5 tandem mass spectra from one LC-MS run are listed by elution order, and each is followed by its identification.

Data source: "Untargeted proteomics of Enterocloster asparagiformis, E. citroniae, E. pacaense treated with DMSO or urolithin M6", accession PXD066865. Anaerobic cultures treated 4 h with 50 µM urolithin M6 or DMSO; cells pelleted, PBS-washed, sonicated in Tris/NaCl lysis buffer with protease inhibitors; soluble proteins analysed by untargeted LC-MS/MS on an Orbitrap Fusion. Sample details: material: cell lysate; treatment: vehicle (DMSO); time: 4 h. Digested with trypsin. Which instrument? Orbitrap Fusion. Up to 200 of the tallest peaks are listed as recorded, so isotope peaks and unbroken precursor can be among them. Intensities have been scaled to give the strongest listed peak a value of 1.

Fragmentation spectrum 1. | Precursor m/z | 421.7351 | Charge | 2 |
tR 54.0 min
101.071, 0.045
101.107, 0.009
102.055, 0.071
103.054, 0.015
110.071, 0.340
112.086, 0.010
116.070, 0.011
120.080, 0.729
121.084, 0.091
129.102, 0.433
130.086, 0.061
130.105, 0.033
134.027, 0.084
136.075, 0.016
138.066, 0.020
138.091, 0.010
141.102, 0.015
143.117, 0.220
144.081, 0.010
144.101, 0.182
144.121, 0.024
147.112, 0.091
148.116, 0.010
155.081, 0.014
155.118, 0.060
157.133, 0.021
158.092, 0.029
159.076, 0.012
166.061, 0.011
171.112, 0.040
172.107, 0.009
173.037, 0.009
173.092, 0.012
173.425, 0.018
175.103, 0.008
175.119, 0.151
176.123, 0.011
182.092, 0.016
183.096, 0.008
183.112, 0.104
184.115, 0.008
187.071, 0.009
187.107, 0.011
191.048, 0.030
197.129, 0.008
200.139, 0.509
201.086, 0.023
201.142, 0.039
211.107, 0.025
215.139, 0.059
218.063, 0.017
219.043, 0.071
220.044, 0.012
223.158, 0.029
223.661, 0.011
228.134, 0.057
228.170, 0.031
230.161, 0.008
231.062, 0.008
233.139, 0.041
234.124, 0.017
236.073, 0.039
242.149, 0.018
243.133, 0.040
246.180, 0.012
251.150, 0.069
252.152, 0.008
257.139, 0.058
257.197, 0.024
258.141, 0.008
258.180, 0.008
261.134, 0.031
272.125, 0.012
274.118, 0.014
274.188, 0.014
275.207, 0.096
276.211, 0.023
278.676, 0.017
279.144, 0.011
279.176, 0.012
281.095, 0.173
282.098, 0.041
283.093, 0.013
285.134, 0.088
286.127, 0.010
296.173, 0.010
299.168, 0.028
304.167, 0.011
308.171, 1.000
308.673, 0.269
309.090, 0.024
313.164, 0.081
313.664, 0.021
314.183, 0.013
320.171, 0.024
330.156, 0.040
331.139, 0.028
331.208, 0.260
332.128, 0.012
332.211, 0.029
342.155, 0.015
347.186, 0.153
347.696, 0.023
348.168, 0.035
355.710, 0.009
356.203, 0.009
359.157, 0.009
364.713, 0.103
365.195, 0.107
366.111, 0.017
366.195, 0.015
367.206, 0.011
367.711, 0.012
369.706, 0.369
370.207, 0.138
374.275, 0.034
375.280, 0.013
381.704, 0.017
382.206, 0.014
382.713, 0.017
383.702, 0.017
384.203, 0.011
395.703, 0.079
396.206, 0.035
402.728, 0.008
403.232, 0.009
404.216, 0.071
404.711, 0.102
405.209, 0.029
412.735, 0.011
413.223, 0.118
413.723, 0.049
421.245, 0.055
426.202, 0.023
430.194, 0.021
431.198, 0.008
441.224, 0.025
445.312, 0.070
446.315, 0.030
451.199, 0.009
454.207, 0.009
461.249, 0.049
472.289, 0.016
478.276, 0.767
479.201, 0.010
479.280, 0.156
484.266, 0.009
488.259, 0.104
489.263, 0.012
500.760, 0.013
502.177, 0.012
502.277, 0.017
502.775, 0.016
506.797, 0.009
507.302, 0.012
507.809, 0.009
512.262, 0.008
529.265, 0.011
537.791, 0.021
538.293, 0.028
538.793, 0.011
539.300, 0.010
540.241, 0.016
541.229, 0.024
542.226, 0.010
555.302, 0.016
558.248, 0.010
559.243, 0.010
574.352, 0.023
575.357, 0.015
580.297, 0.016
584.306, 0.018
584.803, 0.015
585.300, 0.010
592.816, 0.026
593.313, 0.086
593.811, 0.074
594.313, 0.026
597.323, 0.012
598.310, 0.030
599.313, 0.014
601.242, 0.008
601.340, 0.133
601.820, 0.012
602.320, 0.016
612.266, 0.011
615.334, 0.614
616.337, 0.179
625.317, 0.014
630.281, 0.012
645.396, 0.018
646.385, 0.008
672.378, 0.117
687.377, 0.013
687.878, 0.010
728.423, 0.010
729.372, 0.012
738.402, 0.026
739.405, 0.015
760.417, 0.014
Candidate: NLHFGVR
How sure: near certain
Alternatives: none close
Modifications: none; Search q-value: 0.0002
Ions assigned: 110.07 Imm-H, 112.09 Imm-R-NH3, 120.08 Imm-F, 121.08 Imm-F M+1, 158.09 y1-NH3, 175.12 y1, 176.12 y1 M+1, 200.14 a2, 201.14 a2 M+1, 211.11 b2-NH3, 228.13 b2, 251.15 internal LH, 252.15 internal LH M+1, 257.14 internal HF-CO, 258.14 internal HF-CO M+1, 274.19 y2, 285.13 internal HF, 304.17 internal FGV, 308.17 y5++, 308.67 y5++ M+1, 314.18 y3-NH3, 331.21 y3, 332.21 y3 M+1, 342.16 internal HFG, 347.19 b3-H2O, 348.17 b3-NH3, 356.20 y6-NH3++, 364.71 y6++, 365.20 b3, 366.20 b3 M+1, 413.22 precursor-NH3++, 413.72 precursor-NH3++ M+1, 441.22 internal HFGV, 461.25 y4-NH3, 478.28 y4, 479.28 y4 M+1, 484.27 a4, 512.26 b4, 598.31 y5-NH3, 599.31 y5-NH3 M+1, 615.33 y5, 616.34 y5 M+1, 728.42 y6

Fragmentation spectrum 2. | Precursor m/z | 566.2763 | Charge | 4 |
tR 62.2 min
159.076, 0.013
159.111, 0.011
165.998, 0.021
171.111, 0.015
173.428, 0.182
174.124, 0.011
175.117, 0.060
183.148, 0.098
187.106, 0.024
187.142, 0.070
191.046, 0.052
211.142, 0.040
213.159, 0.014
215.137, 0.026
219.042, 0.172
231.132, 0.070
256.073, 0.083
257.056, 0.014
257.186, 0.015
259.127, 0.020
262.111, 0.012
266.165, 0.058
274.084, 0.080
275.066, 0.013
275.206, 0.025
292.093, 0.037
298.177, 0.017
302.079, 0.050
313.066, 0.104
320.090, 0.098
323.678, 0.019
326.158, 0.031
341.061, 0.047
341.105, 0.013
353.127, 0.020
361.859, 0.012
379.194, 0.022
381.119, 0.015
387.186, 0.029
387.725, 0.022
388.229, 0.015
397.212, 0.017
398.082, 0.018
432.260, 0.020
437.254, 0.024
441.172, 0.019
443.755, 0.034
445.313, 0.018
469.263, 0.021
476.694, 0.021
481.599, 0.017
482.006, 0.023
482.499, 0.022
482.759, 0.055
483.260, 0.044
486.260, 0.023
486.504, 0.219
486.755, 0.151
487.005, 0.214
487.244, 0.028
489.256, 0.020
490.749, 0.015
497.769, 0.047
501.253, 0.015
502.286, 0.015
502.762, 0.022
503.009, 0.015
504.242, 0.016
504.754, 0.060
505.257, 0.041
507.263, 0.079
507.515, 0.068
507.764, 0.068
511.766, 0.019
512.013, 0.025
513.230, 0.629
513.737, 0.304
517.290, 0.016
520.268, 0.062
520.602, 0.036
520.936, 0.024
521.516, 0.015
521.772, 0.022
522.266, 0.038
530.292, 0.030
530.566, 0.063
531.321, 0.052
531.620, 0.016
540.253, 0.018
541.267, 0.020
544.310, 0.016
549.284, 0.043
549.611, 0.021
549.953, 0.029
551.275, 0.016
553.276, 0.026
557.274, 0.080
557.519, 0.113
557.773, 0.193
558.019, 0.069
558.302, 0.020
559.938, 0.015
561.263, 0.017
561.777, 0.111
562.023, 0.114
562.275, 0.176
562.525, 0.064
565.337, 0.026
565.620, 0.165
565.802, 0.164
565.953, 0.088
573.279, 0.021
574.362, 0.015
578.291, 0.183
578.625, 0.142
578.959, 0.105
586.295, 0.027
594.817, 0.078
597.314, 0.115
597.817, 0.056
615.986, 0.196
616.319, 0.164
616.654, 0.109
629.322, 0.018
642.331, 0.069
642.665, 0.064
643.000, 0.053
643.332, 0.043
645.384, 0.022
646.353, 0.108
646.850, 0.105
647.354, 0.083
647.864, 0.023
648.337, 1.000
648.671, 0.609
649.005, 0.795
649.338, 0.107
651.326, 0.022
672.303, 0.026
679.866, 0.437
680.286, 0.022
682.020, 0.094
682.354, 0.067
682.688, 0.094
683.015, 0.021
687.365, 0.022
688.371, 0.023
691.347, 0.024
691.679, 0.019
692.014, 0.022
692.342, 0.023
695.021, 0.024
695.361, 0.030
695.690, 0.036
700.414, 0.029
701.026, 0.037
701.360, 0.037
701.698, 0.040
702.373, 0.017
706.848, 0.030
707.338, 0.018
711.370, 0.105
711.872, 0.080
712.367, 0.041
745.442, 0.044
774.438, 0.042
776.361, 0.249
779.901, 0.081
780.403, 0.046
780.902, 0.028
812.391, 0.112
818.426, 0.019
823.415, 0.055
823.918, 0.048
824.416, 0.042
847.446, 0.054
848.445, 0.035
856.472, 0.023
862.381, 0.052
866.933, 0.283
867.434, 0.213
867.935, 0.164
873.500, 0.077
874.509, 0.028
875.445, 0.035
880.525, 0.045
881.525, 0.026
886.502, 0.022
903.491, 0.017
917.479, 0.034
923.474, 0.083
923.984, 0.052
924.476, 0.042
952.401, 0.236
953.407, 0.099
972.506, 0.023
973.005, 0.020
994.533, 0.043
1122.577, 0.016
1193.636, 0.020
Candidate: C[+58.0055]GTPLSSHEVAQGYKDVKER
How sure: very likely
Alternatives: none close
Ions assigned: 175.12 y1, 191.05 a2, 219.04 b2, 266.17 y4++, 292.09 a3, 298.18 internal PLS, 302.08 b3-H2O, 320.09 b3, 323.68 y5++, 387.73 y6++, 388.23 y6++ M+1, 432.26 y3, 441.17 internal SSHE, 469.26 y7++, 476.69 b9-H2O++, 486.50 y17++++, 486.76 y17++++ M+1, 487.01 y17++++ M+2, 489.26 y8-NH3++, 497.77 y8++, 511.77 y18++++, 512.01 y18++++ M+1, 520.27 y13+++, 520.60 y13+++ M+1, 520.94 y13+++ M+2, 522.27 internal PLSSH, 531.32 y4, 549.28 y14+++, 553.28 y9-NH3++, 561.78 precursor-H2O++++, 562.02 precursor-NH3++++, 562.28 precursor-NH3++++ M+1, 562.53 precursor-NH3++++ M+2, 578.29 y15+++, 578.63 y15+++ M+1, 578.96 y15+++ M+2, 597.31 y10++, 597.82 y10++ M+1, 615.99 y16+++, 616.32 y16+++ M+1, 616.65 y16+++ M+2, 629.32 y5-NH3, 646.35 y5, 647.35 y5 M+1, 648.34 y17+++, 648.67 y17+++ M+1, 649.01 y17+++ M+2, 649.34 y17+++ M+3, 682.02 y18+++, 682.35 y18+++ M+1, 682.69 y18+++ M+2, 701.03 y19+++, 701.36 y19+++ M+1, 701.70 y19+++ M+2, 702.37 y12-H2O++, 711.37 y12++, 711.87 y12++ M+1, 774.44 y6, 779.90 y13++, 780.40 y13++ M+1, 780.90 y13++ M+2, 823.42 y14++, 823.92 y14++ M+1, 824.42 y14++ M+2, 866.93 y15++, 867.43 y15++ M+1, 867.94 y15++ M+2, 923.47 y16++, 923.98 y16++ M+1, 994.53 y8, 1122.58 y9, 1193.64 y10

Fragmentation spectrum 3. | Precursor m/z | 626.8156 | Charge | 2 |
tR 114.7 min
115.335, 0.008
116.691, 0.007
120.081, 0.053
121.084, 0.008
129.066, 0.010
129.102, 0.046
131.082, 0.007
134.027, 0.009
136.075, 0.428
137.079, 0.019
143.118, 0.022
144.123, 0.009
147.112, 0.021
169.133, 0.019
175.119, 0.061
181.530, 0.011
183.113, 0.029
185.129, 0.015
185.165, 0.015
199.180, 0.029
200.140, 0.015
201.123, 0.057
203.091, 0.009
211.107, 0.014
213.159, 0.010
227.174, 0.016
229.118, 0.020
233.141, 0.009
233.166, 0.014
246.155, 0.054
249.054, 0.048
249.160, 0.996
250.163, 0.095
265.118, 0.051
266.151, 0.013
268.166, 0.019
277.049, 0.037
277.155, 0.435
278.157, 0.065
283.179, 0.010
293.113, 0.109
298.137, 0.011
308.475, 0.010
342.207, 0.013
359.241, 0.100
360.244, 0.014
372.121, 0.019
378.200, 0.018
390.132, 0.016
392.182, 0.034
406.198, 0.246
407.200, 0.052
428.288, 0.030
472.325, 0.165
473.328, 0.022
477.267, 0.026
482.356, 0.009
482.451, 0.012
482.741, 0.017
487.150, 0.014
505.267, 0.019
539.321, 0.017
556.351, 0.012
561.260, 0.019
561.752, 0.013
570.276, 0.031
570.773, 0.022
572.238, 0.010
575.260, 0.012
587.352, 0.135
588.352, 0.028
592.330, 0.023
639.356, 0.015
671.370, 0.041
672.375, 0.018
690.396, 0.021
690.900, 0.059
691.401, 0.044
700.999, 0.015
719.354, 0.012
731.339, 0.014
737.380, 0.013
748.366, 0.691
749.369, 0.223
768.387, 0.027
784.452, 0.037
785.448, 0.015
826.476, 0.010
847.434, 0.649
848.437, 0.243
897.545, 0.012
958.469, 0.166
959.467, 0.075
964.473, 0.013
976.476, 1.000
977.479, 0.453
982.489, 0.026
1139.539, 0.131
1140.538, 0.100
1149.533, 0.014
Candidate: LYEVC[+58.0055]DILAR
How sure: very likely
Alternatives: none close
Ions assigned: 136.08 Imm-Y, 137.08 Imm-Y M+1, 175.12 y1, 185.13 internal LA, 199.18 internal IL-CO, 201.12 internal EV-CO, 211.11 internal EV-H2O, 227.17 internal IL, 229.12 internal EV, 246.16 y2, 249.05 internal C[+58.0055]D-CO, 249.16 a2, 250.16 a2 M+1, 265.12 internal YE-CO, 277.05 internal C[+58.0055]D, 277.16 b2, 278.16 b2 M+1, 293.11 internal YE, 359.24 y3, 360.24 y3 M+1, 372.12 internal EVC[+58.0055]-H2O, 378.20 a3, 390.13 internal EVC[+58.0055], 392.18 internal YEV, 406.20 b3, 407.20 b3 M+1, 472.33 y4, 473.33 y4 M+1, 505.27 b4, 570.28 y9++, 570.77 y9++ M+1, 587.35 y5, 588.35 y5 M+1, 731.34 y6-NH3, 748.37 y6, 749.37 y6 M+1, 847.43 y7, 848.44 y7 M+1, 958.47 y8-H2O, 959.47 y8-H2O M+1, 976.48 y8, 977.48 y8 M+1, 1139.54 y9, 1140.54 y9 M+1
Likely interfering peptide: KVTFYEVDLLDQPALK/3 at m/z 627.01, with 147.11 y1, 428.29 y4, 671.37 y6, 784.45 y7, 897.55 y8, 982.49 b8

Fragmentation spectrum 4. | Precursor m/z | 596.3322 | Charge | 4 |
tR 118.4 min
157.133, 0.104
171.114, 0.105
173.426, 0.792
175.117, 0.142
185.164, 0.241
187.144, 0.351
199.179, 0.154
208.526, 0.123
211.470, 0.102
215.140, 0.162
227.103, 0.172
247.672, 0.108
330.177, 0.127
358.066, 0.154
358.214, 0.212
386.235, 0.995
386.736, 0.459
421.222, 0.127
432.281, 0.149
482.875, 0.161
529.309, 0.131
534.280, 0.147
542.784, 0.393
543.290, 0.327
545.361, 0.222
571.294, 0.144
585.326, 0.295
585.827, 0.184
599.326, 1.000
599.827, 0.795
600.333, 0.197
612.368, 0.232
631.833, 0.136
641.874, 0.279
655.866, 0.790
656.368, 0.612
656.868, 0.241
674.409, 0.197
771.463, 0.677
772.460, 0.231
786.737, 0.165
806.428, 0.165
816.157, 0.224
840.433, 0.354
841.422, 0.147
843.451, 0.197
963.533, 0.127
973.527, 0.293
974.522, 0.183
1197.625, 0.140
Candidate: FAEKHNLPFILVSDPELTAIK
How sure: very likely
Alternatives: none close
Modifications: none; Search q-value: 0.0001
Ions assigned: 187.14 internal LT-CO, 215.14 internal LT, 227.10 internal PE, 358.21 internal LPF, 386.24 y7++, 386.74 y7++ M+1, 432.28 y4, 542.78 b9++, 543.29 b9++ M+1, 545.36 y5, 599.33 b10++, 599.83 b10++ M+1, 600.33 b10++ M+2, 655.87 b11++, 656.37 b11++ M+1, 656.87 b11++ M+2, 674.41 y6, 771.46 y7, 772.46 y7 M+1, 806.43 b14++, 840.43 b7, 973.53 y9, 974.52 y9 M+1, 1197.63 b10

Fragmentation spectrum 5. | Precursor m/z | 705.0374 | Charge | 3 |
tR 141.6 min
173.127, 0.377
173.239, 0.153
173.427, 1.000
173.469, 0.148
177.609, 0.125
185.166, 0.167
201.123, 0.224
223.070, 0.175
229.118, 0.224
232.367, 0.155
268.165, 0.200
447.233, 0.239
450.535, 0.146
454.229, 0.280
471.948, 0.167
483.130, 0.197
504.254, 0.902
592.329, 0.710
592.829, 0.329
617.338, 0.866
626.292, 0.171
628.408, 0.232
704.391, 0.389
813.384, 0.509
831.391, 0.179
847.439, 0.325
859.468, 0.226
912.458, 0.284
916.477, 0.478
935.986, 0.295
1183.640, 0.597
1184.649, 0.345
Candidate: TVAAVDC[+58.0055]LVPGIGEIIGGSQR
How sure: very likely
Alternatives: none close
Ions assigned: 173.13 a2, 201.12 b2, 268.17 internal PGI, 447.23 y4, 454.23 internal PGIGE, 504.25 y5, 592.33 y12++, 592.83 y12++ M+1, 617.34 y6, 813.38 b8-H2O, 831.39 b8, 859.47 y8, 912.46 b9-H2O, 916.48 y9, 1183.64 y12, 1184.65 y12 M+1